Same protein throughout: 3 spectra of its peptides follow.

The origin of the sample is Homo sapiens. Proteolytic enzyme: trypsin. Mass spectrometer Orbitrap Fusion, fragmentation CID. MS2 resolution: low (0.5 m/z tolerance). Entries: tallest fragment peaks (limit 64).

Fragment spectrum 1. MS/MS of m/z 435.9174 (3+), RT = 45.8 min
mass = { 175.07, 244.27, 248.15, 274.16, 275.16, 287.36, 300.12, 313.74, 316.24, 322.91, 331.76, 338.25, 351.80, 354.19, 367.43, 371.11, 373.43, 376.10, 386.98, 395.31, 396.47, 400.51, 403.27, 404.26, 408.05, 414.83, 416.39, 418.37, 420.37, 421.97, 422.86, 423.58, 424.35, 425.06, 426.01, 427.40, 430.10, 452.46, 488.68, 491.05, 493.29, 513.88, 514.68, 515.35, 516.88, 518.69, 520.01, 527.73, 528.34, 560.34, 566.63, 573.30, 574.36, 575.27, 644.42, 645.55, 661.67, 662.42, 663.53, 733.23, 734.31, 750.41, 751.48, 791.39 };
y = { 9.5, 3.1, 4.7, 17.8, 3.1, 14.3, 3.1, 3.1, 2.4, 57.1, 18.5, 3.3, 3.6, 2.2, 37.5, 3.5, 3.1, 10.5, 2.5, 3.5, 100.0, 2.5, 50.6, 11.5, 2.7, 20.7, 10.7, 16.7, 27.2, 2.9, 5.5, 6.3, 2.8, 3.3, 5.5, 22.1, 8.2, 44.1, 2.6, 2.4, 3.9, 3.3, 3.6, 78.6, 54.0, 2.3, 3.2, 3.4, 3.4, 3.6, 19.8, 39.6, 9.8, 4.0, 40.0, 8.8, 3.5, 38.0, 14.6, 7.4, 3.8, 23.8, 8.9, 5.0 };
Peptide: [TMT6plex]-EGVFAK[Acetyl]EVR 0.99
Assigned peaks:
  175.07 y1 +R
  274.16 y2 +V
  403.27 y3 +E
  573.30 y4 +K[Acetyl]
  287.36 y4²⁺
  644.42 y5 +A
  322.91 y5²⁺
  791.39 y6 +F
  396.47 y6²⁺
  416.39 b2 +[TMT6plex]-EG
  515.35 b3 +V
  662.42 b4 +F
  331.76 b4²⁺
  367.43 b5²⁺ +A
  452.46 b6²⁺ +K[Acetyl]
  516.88 b7²⁺ +E
  566.63 b8²⁺ +V
  430.10 parent-H2O³⁺
  404.26 y3 isotope
  574.36 y4 isotope
  645.55 y5 isotope
  663.53 b4 isotope

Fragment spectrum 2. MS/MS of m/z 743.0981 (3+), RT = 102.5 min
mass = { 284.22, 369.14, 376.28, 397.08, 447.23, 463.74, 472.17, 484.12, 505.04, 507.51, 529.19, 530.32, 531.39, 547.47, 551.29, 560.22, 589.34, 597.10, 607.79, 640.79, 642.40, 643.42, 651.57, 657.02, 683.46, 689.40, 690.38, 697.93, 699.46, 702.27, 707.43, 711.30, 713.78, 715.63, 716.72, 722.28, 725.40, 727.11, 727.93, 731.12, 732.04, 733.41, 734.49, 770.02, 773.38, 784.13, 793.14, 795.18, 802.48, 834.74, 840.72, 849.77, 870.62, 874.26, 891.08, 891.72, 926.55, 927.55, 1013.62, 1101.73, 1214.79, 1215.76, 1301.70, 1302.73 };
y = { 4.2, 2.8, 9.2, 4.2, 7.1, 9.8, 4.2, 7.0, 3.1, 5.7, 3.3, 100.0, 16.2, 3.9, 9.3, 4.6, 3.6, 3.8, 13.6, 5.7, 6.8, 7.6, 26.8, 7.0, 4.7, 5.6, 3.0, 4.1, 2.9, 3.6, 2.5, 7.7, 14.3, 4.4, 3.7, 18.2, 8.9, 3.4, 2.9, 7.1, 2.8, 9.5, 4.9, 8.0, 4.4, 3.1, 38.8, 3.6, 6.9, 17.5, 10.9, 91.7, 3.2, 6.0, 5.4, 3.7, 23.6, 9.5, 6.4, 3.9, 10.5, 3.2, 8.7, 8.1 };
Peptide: [TMT6plex]-DIMLATGK[Acetyl]LSPDAIPGK[TMT6plex] 0.99
Assigned peaks:
  376.28 y1 +K[TMT6plex]
  530.32 y3 +PG
  643.42 y4 +I
  926.55 y7 +PDA
  463.74 y7²⁺
  1013.62 y8 +S
  507.51 y8²⁺
  589.34 b3 +[TMT6plex]-DIM
  702.27 b4 +L
  773.38 b5 +A
  1101.73 b8 +TGK[Acetyl]
  551.29 b8²⁺
  1214.79 b9 +L
  607.79 b9²⁺
  1301.70 b10 +S
  651.57 b10²⁺
  793.14 b13²⁺ +PDA
  849.77 b14²⁺ +I
  642.40 b10-H2O²⁺
  840.72 b14-H2O²⁺
  531.39 y3 isotope
  927.55 y7 isotope
  1215.76 b9 isotope
  1302.73 b10 isotope

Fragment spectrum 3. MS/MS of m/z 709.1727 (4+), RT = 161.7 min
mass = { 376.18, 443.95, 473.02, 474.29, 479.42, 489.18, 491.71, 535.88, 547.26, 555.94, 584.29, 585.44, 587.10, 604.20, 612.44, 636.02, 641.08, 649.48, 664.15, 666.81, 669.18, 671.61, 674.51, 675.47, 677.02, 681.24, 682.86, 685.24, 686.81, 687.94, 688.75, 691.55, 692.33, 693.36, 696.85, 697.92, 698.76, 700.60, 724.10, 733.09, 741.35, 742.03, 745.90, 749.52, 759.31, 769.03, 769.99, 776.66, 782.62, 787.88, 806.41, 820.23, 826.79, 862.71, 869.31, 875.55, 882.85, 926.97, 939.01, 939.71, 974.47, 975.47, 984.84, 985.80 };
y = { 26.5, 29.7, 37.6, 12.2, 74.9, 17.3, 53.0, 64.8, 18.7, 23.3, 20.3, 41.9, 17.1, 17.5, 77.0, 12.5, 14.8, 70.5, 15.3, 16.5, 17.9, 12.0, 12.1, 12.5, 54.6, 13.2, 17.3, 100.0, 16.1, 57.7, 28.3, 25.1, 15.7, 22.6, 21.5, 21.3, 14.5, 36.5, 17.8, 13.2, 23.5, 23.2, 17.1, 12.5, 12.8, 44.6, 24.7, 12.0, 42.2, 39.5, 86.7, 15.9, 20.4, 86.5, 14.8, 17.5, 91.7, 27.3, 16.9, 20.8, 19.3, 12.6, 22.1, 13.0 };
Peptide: [TMT6plex]-LQLNGNLQLELAQVLAQERPK[TMT6plex] 0.99
Assigned peaks:
  376.18 y1 +K[TMT6plex]
  479.42 y6²⁺
  535.88 y7²⁺ +L
  585.44 y8²⁺ +V
  649.48 y9²⁺ +Q
  685.24 y10²⁺ +A
  806.41 y12²⁺ +EL
  862.71 y13²⁺ +L
  584.29 b3 +[TMT6plex]-LQL
  677.02 b10²⁺
  769.03 b12²⁺ +LA
  882.85 b14²⁺ +QV
  939.01 b15²⁺ +L
  741.35 y11²⁺ or y4-NH3

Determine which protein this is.
Fatty acid synthase (FASN, P49327).